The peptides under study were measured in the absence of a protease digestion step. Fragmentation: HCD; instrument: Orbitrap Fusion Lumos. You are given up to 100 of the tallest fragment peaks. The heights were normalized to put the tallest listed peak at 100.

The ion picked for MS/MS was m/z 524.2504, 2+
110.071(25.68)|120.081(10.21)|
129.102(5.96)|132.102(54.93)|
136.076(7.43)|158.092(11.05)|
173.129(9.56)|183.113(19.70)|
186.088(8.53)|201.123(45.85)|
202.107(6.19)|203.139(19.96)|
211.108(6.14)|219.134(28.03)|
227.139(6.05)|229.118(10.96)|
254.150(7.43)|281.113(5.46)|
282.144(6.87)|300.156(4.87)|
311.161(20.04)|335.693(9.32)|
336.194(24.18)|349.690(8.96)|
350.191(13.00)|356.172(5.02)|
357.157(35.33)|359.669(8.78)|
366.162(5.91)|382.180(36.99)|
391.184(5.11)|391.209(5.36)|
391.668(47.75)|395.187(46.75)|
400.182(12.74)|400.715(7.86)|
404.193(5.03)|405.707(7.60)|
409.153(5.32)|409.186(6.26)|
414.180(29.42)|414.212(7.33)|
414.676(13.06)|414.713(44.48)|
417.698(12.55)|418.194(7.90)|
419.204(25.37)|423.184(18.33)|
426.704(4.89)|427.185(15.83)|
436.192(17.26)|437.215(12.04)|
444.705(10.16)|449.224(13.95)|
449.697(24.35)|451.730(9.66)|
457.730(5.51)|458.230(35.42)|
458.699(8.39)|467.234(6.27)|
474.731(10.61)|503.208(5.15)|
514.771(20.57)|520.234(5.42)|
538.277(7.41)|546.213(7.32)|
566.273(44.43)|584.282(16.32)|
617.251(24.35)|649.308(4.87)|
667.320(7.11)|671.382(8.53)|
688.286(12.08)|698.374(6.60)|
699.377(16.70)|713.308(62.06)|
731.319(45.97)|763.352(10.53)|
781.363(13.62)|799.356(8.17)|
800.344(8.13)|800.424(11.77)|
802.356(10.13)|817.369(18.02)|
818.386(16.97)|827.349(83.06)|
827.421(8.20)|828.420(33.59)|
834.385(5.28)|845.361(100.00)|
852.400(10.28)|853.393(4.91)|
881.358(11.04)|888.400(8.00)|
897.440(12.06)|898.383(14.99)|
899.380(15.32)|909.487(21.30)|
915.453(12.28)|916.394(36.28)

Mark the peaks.
y1	132.102
y2	203.139
b2	229.118
b3	300.156
b4	437.215
b5	584.282
b6	731.319
b6^2	366.162
b7	845.361
b7^2	423.184
b8	916.394
b8^2	458.699
y7-NH3	802.356
b2-H2O	211.108
b3-H2O	282.144
b4-H2O	419.204
b5-H2O	566.273
b6-CH4SO	667.320
b6-H2O	713.308
b6-H2O^2	357.157
b7-CH4SO	781.363
b7-H2O	827.349
b7-H2O^2	414.180
b7-NH3^2	414.676
b8-CH4SO	852.400
b8-H2O	898.383
b8-NH3	899.380
b8-H2O^2	449.697
a2	201.123
a7	817.369
a8	888.400
internal NA-CO	158.092
internal NA	186.088
internal AHF	356.172
internal FM(ox)N	409.153
internal AHFM(ox)	503.208
internal HFM(ox)N	546.213
Imm-H	110.071
Imm-F	120.081

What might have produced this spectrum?
EVAHFM(ox)NAL
ID confidence: near certain

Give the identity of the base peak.
m/z 845.361 = b7; the first 7 residues (EVAHFMN), charge 1+.

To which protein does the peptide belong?
5'-nucleotidase (NT5E, P21589), residues 100 to 108.

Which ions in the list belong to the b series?
b2, b3, b4, b5, b6, b7 and b8.